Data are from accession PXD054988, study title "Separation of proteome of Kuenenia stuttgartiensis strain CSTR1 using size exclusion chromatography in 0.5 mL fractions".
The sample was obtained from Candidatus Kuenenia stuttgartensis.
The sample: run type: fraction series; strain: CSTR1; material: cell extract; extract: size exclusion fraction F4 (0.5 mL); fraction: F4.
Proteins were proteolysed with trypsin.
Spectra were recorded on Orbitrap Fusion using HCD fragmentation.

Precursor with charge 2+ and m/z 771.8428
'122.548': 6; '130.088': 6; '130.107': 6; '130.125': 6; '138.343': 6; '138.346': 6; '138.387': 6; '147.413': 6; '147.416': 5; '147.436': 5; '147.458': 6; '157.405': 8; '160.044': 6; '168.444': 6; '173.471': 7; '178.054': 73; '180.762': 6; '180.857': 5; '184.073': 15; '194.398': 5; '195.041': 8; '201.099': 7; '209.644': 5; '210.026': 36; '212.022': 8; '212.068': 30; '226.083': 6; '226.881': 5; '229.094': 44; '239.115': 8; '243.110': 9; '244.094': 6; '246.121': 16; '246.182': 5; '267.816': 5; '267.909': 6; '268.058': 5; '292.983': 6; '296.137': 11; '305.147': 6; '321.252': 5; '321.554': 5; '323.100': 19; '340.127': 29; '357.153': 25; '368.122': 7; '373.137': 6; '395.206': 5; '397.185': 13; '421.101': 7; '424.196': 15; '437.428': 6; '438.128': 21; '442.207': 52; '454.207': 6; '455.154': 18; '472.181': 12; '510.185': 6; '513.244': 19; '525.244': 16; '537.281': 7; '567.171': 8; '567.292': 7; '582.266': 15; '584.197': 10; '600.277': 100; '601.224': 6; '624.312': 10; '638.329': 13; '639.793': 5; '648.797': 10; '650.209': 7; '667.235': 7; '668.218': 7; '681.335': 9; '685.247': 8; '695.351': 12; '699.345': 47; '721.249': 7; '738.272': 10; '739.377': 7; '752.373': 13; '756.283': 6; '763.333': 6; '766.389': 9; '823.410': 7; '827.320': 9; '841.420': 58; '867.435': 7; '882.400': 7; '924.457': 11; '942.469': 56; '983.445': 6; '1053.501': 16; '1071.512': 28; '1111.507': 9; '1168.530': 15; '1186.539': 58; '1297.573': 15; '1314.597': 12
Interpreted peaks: [(201.10, "a2"), (212.07, "b2-NH3"), (229.09, "b2"), (239.12, "internal HT"), (243.11, "internal NQ"), (244.09, "internal QD"), (296.14, "internal SAH"), (305.15, "y4"), (340.13, "b3-NH3"), (357.15, "b3"), (373.14, "internal QDE"), (395.21, "internal VSAH"), (397.19, "internal SAHT"), (424.20, "y5-H2O"), (442.21, "y5"), (455.15, "b4-NH3"), (472.18, "b4"), (513.24, "y6"), (582.27, "y7-H2O"), (584.20, "b5-NH3"), (600.28, "y7"), (601.22, "b5"), (648.80, "y14-H2O^2+"), (681.34, "y8-H2O"), (685.25, "b6-NH3"), (699.35, "y8"), (752.37, "y9-H2O"), (756.28, "b7-NH3"), (763.33, "precursor-NH3^2+"), (823.41, "y10-H2O"), (827.32, "b8-NH3"), (841.42, "y10"), (924.46, "y11-H2O"), (942.47, "y11"), (1053.50, "y12-H2O"), (1071.51, "y12"), (1168.53, "y13-H2O"), (1186.54, "y13"), (1297.57, "y14-NH3"), (1314.60, "y14")]
Sequence: NNQDETAAVSAHTGAG (near certain, 99%)
Modifications: none
Elemental formula: C60H95N21O27
Precursor error: +0.3 ppm
Backbone bonds with an ion: 10 of 15
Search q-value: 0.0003
Termini: one end was not made by the enzyme
Order taken from the database: T13-G16